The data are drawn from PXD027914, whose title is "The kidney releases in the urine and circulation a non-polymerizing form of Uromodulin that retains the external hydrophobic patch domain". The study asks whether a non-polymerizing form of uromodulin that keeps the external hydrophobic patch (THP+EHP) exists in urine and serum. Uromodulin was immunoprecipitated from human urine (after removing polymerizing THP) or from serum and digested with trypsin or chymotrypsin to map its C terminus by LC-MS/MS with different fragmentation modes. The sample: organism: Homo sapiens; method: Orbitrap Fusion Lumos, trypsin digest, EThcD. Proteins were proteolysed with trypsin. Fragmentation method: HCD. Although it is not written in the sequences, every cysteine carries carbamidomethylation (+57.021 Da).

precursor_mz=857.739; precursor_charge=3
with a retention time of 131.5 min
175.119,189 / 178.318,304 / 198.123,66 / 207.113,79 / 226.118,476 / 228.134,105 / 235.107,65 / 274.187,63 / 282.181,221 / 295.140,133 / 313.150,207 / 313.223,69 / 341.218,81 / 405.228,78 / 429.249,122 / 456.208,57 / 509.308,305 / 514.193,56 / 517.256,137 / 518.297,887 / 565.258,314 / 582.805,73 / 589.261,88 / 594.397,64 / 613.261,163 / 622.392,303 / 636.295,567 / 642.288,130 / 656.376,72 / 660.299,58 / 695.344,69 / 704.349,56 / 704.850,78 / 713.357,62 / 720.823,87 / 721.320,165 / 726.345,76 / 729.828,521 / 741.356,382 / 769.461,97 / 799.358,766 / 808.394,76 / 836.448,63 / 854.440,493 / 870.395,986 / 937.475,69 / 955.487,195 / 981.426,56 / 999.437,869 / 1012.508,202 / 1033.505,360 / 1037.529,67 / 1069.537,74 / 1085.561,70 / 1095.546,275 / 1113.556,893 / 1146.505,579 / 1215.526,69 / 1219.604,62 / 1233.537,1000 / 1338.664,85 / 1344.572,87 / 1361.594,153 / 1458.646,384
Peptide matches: {"KPDDWVITGTPQSFEAYACMVR": "99%"}
Modified residues: only the fixed ones
Elemental formula: C114H171N29O35S2
Share of listed intensity explained: 76%
Backbone bonds with an ion: 18 of 21
Measured neutral mass: 2570.195 Da
Order not shown by the fragments: K1-D4
Peaks accounted for: 175.12 -> y1; 274.19 -> y2; 405.23 -> y3; 565.26 -> y4; 636.30 -> y5; 799.36 -> y6; 870.40 -> y7; 999.44 -> y8; 1146.51 -> y9; 1233.54 -> y10; 1361.59 -> y11; 1458.65 -> y12; 729.83 -> y12^2; 456.21 -> b4; 642.29 -> b5; 741.36 -> b6; 854.44 -> b7; 955.49 -> b8; 1012.51 -> b9; 1113.56 -> b10; 1338.66 -> b12; 713.36 -> b13^2; 981.43 -> y8-H2O; 1215.53 -> y10-H2O; 1344.57 -> y11-NH3; 720.82 -> y12-H2O^2; 721.32 -> y12-NH3^2; 937.48 -> b8-H2O; 1095.55 -> b10-H2O; 704.35 -> b13-H2O^2; 1085.56 -> a10; 198.12 -> PQ-CO internal; 207.11 -> SF-CO internal; 226.12 -> PQ internal; 235.11 -> SF internal; 295.14 -> PQS-H2O internal; 313.15 -> PQS internal; 514.19 -> PDDW internal; 589.26 -> PQSFE internal; 613.26 -> PDDWV internal; 660.30 -> PQSFEA internal; 726.35 -> PDDWVI internal; 704.85 -> b13-H2O^2 M+1